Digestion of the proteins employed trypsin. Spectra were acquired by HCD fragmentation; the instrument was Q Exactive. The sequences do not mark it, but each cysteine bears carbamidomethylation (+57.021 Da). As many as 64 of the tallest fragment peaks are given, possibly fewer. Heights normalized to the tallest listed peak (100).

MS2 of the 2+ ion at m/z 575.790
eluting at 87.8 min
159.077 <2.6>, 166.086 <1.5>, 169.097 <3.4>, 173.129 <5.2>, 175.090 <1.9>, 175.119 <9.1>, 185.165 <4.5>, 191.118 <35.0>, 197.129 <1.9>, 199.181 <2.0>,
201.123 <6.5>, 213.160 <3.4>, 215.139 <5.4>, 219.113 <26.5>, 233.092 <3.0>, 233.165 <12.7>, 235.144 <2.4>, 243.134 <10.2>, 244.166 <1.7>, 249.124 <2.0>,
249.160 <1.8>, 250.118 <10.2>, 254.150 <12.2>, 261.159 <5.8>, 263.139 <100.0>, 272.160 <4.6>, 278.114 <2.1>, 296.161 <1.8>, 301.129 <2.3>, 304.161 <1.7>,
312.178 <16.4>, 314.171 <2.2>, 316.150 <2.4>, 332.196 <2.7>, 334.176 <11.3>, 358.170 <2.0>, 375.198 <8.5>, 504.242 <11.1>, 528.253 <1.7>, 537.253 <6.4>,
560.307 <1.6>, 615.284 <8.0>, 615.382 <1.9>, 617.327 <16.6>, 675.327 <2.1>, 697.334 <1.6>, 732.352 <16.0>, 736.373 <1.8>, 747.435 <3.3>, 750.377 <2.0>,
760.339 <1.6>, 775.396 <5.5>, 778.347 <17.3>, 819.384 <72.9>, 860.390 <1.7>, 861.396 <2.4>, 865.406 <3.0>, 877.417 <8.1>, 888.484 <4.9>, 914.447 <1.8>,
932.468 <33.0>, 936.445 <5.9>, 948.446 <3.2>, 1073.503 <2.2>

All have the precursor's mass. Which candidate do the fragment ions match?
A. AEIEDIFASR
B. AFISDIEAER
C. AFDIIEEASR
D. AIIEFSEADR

B, sequence AFISDIEAER.

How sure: 99%
Labelled peaks:
173.129: internal IS-CO
175.119: y1
191.118: a2
201.123: internal IS
215.139: internal IE-CO
219.113: b2
233.165: internal FI-CO
243.134: internal IE
261.159: internal FI
296.161: internal IEA-H2O
304.161: y2
314.171: internal IEA
316.150: internal ISD
332.196: b3
358.170: y3-NH3
375.198: y3
504.242: y4
617.327: y5
732.352: y6
819.384: y7
932.468: y8